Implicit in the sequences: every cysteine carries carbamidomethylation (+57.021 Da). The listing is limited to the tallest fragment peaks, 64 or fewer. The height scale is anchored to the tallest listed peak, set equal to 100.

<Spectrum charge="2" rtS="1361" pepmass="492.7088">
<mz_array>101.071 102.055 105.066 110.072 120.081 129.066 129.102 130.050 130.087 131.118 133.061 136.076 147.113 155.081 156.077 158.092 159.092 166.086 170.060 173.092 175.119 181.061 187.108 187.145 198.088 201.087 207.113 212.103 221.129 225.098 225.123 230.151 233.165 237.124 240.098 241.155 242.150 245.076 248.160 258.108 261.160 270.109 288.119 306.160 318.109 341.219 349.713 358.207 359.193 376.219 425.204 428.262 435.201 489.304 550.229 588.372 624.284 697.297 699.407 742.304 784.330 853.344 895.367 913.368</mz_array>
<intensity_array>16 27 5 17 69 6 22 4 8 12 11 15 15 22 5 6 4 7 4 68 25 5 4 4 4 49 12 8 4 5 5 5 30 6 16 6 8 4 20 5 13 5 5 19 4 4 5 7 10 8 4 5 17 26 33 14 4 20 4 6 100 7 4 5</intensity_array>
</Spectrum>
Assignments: Imm-E (102.06), Imm-F (120.08), y1-17 (158.09), a2 (173.09), y1 (175.12), b2 (201.09), internal DE (245.08), b3-18 (270.11), b3 (288.12), y2 (306.16), y3 (435.20), y4 (550.23), y5 (697.30), y6 (784.33), y7-18 (895.37), y7 (913.37)
Putative IDs:
1. AESFDEMR, 99%
Modifications: none
Molecular formula: C40H61N11O16S
Calculated mass: 983.4018 Da
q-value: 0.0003
From protein: Bacterioferritin BfrA (bfr, P9WPQ9)
Protein positions: 46-53
Taxon: Mycobacterium tuberculosis
Measured neutral mass: 983.403 Da
Order not shown by the fragments: none

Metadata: The study's record names Homo sapiens and Mycobacterium tuberculosis H37Rv. Recorded for this sample: material: exhaled breath condensate; extract: total protein, trypsin digest. The proteins had been digested by trypsin. Instrument used: Q Exactive HF-X.